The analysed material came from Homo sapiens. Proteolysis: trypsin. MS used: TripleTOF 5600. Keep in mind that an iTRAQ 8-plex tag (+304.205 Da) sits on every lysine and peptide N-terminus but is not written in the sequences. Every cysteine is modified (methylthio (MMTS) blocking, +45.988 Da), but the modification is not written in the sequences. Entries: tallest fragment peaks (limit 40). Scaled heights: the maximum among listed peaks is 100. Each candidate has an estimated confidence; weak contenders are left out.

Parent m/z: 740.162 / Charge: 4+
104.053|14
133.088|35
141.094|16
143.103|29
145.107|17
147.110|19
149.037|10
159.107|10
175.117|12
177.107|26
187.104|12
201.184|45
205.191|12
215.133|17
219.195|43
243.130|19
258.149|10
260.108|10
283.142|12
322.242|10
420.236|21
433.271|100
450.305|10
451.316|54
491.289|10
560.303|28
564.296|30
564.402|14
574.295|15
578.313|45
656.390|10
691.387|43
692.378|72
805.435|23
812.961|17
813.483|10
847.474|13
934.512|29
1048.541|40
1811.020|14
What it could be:
  QMQLENVSVALEFLDRESIK: 0.90
Modifications: only the fixed ones
Explained intensity: 37%
Bond coverage: 9 of 19
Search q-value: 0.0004
Measured neutral mass: 2956.619 Da
Order not shown by the fragments: M2-Q3, L4-E5, S8-V9, A10-E12, F13-S18
Annotated peaks: y1+ 451.316, y2+ 564.402, y8++ 656.390, y11++ 812.961, y13+ 1811.020, b1+ 433.271, b3+ 692.378, b5+ 934.512, b6+ 1048.541, imm M 104.053